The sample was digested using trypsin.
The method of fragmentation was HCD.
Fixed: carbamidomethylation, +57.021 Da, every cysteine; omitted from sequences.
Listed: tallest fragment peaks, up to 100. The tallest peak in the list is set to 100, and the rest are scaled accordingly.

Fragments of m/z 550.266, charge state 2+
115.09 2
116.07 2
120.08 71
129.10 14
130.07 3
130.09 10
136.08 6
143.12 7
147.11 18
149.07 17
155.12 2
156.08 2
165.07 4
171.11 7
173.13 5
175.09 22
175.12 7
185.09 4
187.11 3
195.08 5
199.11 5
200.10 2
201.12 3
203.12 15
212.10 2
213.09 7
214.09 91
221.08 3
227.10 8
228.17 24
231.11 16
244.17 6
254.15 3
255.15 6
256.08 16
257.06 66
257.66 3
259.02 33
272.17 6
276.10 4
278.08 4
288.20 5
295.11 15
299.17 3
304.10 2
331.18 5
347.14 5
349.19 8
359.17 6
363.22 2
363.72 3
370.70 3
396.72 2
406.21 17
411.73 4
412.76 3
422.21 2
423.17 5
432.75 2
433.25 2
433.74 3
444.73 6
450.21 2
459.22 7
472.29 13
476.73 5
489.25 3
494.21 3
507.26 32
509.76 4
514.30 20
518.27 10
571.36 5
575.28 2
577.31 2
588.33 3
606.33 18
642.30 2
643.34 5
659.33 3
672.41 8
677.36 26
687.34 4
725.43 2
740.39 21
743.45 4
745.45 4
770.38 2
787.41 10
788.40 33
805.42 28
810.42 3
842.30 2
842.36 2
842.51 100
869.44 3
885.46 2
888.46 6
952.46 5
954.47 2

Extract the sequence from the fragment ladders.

With a charge of 2+, the precursor at m/z 550.266 amounts to 1098.517 Da as a neutral molecule.

y ladder, read from the C-terminal end, beginning with water plus a proton (19.018):
y1 147.11: +128.09 = K
y ion 349.19: +202.08 = a gap that fits A + M, or T + T (order open)
y ion 406.21: +57.02 = G
y ion 507.26: +101.05 = T
y ion 606.33: +99.07 = V
y ion 677.36: +71.03 = A
y ion 805.42: +128.06 = Q
y ion 952.46: +147.04 = M(+15.99)
Gap between the last y ion and the whole peptide (MH+): 147.06 = F

b series, read from the N-terminus, starting from a proton (1.007):
b2 295.11: +294.10 = a gap that fits F + M(+15.99), or M + Y (order open)
b3 423.17: +128.06 = Q
b4 494.21: +71.04 = A

Combined: FM[+15.9949]QAVTG{202.08}K. These steps give only the mass of each gap.

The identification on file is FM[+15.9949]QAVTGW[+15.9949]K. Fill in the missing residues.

- W[+15.9949]: calculated 202.074, observed 202.08
Calculated mass 1098.517 Da; observed 1098.517 Da.

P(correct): 0.90
Marked peaks: imm. F (120.08), y1-H2O+ (129.10), y1-NH3+ (130.09), y1+ (147.11), b2-CH4SO+ (231.11), b2+ (295.11), internal-QAV (299.17), y2-H2O+ (331.18), internal-M[+15.9949]QA (347.14), y2+ (349.19), b3-CH4SO+ (359.17), y3+ (406.21), b3+ (423.17), y8-CH4SO++ (444.73), y8++ (476.73), y4-H2O+ (489.25), b4+ (494.21), y4+ (507.26), p-CH4SO++ (518.27), y5+ (606.33), y6+ (677.36), y7-H2O+ (787.41), y7-NH3+ (788.40), y7+ (805.42), y8-CH4SO+ (888.46), y8+ (952.46)